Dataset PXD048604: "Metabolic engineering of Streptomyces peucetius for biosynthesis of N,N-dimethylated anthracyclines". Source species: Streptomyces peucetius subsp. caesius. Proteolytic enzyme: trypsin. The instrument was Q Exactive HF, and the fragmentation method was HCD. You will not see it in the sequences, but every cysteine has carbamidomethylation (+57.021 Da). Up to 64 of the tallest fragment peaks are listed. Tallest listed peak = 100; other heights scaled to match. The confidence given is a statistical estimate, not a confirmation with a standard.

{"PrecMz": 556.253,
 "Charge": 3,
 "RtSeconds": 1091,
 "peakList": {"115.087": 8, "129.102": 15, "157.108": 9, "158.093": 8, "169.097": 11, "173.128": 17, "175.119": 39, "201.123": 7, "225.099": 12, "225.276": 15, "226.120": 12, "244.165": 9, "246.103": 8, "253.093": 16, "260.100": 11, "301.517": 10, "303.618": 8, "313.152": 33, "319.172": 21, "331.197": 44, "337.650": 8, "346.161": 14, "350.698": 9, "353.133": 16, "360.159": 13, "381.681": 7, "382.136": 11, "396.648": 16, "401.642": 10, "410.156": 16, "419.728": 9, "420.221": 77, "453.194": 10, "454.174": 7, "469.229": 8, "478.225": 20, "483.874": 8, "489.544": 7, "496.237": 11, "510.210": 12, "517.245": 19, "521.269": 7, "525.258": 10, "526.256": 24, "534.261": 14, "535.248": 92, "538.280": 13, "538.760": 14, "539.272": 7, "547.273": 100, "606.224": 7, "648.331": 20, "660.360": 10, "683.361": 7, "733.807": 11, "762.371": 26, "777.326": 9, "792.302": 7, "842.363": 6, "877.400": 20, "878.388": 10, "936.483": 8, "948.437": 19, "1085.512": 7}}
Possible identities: {"LSHDEHADNLDTSGR": "99%"}
Formula: C66H103N23O28; Intensity explained: 42%; Precursor neutral mass: 1665.737 Da
Matched peaks: y1 +R (175.119); y3 +SG (319.172); y4 +T (420.221); y5 +D (535.248); y6 +L (648.331); y7 +N (762.371); y8 +D (877.400); y9 +A (948.437); y10 +H (1085.512); y13^2 +HDE (733.807); y13^3 (489.544); y14^2 +S (777.326); b2 +LS (201.123); b6^2 (360.159); b8^2 +AD (453.194); b9^2 +N (510.210); y1-H2O (157.108); y1-NH3 (158.093); y5-H2O (517.245); a2 (173.128); int(HDE) (382.136)